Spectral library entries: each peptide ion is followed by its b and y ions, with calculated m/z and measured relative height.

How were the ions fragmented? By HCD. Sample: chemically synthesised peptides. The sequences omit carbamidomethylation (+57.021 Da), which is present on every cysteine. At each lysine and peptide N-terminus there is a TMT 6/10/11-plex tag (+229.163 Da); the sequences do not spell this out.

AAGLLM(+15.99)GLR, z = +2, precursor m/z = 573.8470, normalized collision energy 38
175.119,6 y1
301.207,3 b1
345.224,1 y3
372.244,2 b2
429.266,2 b3
542.350,100 b4
655.434,6 b5
859.491,1 b7

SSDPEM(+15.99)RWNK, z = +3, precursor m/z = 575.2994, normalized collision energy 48
317.202,11 b1
376.276,14 y1
404.234,11 b2
416.753,6 y4(2+)
490.319,21 y2
519.261,100 b3
616.314,3 b4
676.398,13 y3
745.357,8 b5

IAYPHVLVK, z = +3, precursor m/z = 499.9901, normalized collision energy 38
343.254,4 b1
376.276,33 y1
406.237,43 b5(2+)
412.781,2 y5(2+)
414.291,29 b2
455.771,6 b6(2+)
461.308,1 y6(2+)
475.344,33 y2
512.313,1 b7(2+)
577.355,100 b3
578.358,25 y8(2+)
588.428,45 y3
674.407,6 b4
687.497,17 y4
811.466,3 b5
824.556,2 y5

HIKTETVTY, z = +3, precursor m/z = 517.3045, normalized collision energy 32
182.081,24 y1
283.129,24 y2
367.229,5 b1
419.289,12 b3(2+)
469.813,5 b4(2+)
480.313,2 b2
534.334,36 b5(2+)
584.858,100 b6(2+)
634.392,54 b7(2+)
684.916,19 b8(2+)

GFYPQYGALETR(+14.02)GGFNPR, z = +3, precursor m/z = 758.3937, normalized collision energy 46
175.119,25 y1
272.172,29 y2
287.192,56 b1
386.215,5 y3
409.225,2 y7(2+)
434.260,95 b2
459.749,14 y8(2+)
524.270,2 y9(2+)
533.283,4 y4
590.305,6 y5
597.323,100 b3
644.841,1 y12(2+)
647.326,29 y6
694.376,2 b4
726.373,2 y13(2+)
822.435,19 b5
838.929,3 y15(2+)
920.460,1 y16(2+)
985.498,2 b6
1042.520,5 b7
1113.557,3 b8

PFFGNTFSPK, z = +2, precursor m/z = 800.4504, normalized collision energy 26
327.223,4 b1
376.276,22 y1
473.328,100 y2
474.291,31 b2
560.361,39 y3
621.360,39 b3
678.381,14 b4
707.429,22 y4
792.424,61 b5
808.477,16 y5
893.472,18 b6
922.520,11 y6
979.541,44 y7
1040.540,28 b7
1126.609,31 y8
1127.572,76 b8
1273.678,11 y9

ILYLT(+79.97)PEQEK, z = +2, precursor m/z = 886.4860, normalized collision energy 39
343.254,100 b1
376.276,67 y1
456.338,95 b2
505.318,17 y2
619.402,57 b3
633.377,22 y3
732.486,25 b4
762.419,7 y4
859.472,76 y5

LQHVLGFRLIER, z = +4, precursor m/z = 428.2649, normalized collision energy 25
175.119,6 y1
304.690,43 b3(2+)
343.254,4 b1
354.224,16 b4(2+)
394.243,1 b8(3+)
410.766,2 b5(2+)
413.916,10 y10(3+)
417.246,3 y3
439.276,1 b6(2+)
445.764,23 y7(2+)
471.313,31 b2
502.306,100 y8(2+)
512.647,1 b11(3+)
530.330,2 y4
551.840,41 y9(2+)
608.372,21 b3
620.370,5 y10(2+)

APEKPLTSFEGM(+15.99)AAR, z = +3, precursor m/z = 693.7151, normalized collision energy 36
175.119,50 y1
246.156,6 y2
301.207,100 b1
317.193,11 y3
442.784,61 b4(2+)
491.310,6 b5(2+)
521.250,11 y5
527.303,22 b3
547.852,28 b6(2+)
598.376,22 b7(2+)
641.892,22 b8(2+)
715.426,17 b9(2+)
779.948,28 b10(2+)
808.458,33 b11(2+)
881.976,6 b12(2+)
889.969,22 y14(2+)
1195.578,6 y11

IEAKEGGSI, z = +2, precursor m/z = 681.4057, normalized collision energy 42
132.102,4 y1
219.134,4 y2
343.254,88 b1
450.800,24 b4(2+)
472.297,100 b2
515.321,46 b5(2+)
543.334,44 b3
543.832,21 b6(2+)
572.342,18 b7(2+)
615.858,16 b8(2+)
819.477,23 y6
890.514,34 y7
1019.557,39 y8